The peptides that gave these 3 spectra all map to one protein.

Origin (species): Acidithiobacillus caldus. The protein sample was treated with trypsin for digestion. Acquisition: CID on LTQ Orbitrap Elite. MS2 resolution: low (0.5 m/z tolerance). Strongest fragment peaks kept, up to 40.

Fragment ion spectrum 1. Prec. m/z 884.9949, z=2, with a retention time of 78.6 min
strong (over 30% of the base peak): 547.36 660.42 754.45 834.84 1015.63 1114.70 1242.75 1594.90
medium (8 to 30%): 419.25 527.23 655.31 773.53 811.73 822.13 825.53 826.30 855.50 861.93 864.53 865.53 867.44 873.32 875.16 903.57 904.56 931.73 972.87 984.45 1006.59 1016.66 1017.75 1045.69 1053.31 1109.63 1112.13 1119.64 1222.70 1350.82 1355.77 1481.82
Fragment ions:
- 419.25: y3
- 547.36: y4
- 660.42: y5
- 773.53: y6
- 1015.63: y8
- 1114.70: y9
- 1242.75: y10
- 1355.77: y11
- 527.23: b6
- 655.31: b7
- 754.45: b8
- 1109.63: b11
- 1222.70: b12
- 1350.82: b13
- 1481.82: b14
- 1594.90: b15
- 864.53: b9-H2O
- 865.53: b9-NH3
- 1016.66: y8 M+1
Sequence: VGDAALQVQNLLQMLR
Confidence: 99%

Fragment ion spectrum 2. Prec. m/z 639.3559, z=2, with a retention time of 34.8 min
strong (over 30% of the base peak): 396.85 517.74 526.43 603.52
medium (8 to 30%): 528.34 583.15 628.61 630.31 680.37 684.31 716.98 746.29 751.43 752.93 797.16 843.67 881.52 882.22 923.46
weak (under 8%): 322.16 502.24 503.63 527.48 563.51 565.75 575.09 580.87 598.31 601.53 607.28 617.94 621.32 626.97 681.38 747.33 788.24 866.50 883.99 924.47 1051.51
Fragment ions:
- 680.37: y6
- 751.43: y7
- 866.50: y8
- 923.46: y9
- 1051.51: y10
- 526.43: y10^2
- 598.31: b6
- 583.15: y11^2 or y5
- 630.31: parent-H2O^2
- 681.38: y6 M+1
- 924.47: y9 M+1
Sequence: LIQGDAPSLHAR
Confidence: 99%

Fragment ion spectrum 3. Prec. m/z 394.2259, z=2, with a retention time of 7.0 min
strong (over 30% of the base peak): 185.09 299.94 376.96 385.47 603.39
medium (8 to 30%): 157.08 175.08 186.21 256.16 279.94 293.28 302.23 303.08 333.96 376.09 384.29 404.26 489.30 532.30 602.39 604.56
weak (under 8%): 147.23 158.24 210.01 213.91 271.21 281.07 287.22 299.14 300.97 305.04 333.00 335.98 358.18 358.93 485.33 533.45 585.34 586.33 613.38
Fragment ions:
- 175.08: y1
- 404.26: y3
- 532.30: y4
- 603.39: y5
- 302.23: y5^2
- 185.09: b2
- 256.16: b3
- 384.29: b4
- 485.33: b5
- 613.38: b6
- 586.33: y5-NH3
- 293.28: y5-H2O^2
- 157.08: y1-H2O or a2
- 385.47: parent-H2O^2
- 533.45: y4 M+1
- 604.56: y5 M+1
Sequence: ALAQTQR
Confidence: 99%

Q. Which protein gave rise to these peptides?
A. Uncharacterized protein (BAE27_08040, A0A1E7YMT1).

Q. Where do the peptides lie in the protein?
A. VGDAALQVQNLLQMLR (28-43), LIQGDAPSLHAR (201-212), ALAQTQR (515-521).

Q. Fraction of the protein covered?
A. 35 of its 567 residues (6%).